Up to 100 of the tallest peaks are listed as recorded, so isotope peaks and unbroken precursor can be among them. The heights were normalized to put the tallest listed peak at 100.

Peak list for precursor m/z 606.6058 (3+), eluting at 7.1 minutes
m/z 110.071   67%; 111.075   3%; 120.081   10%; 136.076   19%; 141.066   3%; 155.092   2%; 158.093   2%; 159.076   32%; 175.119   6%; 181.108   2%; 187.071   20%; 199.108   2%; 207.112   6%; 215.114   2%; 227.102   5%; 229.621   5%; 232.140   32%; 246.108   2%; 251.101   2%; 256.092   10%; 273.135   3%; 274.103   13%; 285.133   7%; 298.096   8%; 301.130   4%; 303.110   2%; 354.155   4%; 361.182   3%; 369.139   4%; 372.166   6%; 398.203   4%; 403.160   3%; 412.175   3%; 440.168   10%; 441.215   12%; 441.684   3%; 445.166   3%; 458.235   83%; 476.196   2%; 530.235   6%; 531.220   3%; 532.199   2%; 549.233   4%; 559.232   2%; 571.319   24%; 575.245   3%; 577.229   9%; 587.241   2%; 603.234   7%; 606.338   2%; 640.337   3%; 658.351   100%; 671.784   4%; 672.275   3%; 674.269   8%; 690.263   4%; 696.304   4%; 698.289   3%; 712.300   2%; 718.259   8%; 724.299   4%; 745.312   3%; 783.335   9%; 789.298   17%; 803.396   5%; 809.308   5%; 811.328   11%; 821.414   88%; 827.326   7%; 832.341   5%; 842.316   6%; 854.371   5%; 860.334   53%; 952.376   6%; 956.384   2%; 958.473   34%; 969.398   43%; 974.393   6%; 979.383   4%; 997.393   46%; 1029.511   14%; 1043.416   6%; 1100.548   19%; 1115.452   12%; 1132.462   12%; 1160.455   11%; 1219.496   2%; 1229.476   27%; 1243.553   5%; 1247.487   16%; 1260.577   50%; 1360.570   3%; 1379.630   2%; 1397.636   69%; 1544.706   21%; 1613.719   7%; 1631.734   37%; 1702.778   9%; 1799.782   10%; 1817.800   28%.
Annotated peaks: 110.07 is H immonium, 111.08 is H immonium iso1, 120.08 is F immonium, 136.08 is Y immonium, 158.09 is y1-NH3, 159.08 is a2, 175.12 is y1, 187.07 is b2, 199.11 is internal PE-CO, 215.11 is y2-NH3, 227.10 is internal PE, 229.62 is y4^2, 232.14 is y2, 246.11 is a3, 251.10 is internal YS, 256.09 is b3-H2O, 273.14 is internal HY-CO, 274.10 is b3, 285.13 is internal FH, 298.10 is internal HC[Carbamidomethyl], 301.13 is internal HY, 303.11 is internal C[Carbamidomethyl]AA, 354.16 is internal SFH-H2O, 361.18 is y3, 372.17 is internal SFH, 403.16 is b4-H2O, 440.17 is internal HC[Carbamidomethyl]AA, 445.17 is internal FHC[Carbamidomethyl], 458.24 is y4, 532.20 is internal SFHC[Carbamidomethyl], 571.32 is y5, 640.34 is y6-H2O, 658.35 is y6, 671.78 is b12-H2O^2, 690.26 is a6, 718.26 is b6, 789.30 is b7, 803.40 is y7-H2O, 821.41 is y7, 832.34 is a8, 842.32 is b8-H2O, 860.33 is b8, 958.47 is y8, 969.40 is a9, 979.38 is b9-H2O, 997.39 is b9, 1029.51 is y9, 1100.55 is y10, 1132.46 is a10, 1160.46 is b10, 1219.50 is a11, 1229.48 is b11-H2O, 1243.55 is y11-NH3, 1247.49 is b11, 1260.58 is y11, 1360.57 is b12, 1379.63 is y12-H2O, 1397.64 is y12, 1544.71 is y13, 1613.72 is y14-H2O, 1631.73 is y14, 1702.78 is y15, 1817.80 is precursor
What it could be:
1) DASFHC[Carbamidomethyl]AAHYSLPEGR, 0.99
Mods: carbamidomethylation on C6 | Elemental formula: C78H112N24O25S | Matched intensity: 86% | Backbone bonds with an ion: 15 of 15 | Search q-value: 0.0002 | Measured neutral mass: 1816.796 Da

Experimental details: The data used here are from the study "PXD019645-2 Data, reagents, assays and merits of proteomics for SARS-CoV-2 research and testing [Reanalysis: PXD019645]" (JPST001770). The protein sample was treated with trypsin for digestion. Instrument: Orbitrap Fusion Lumos.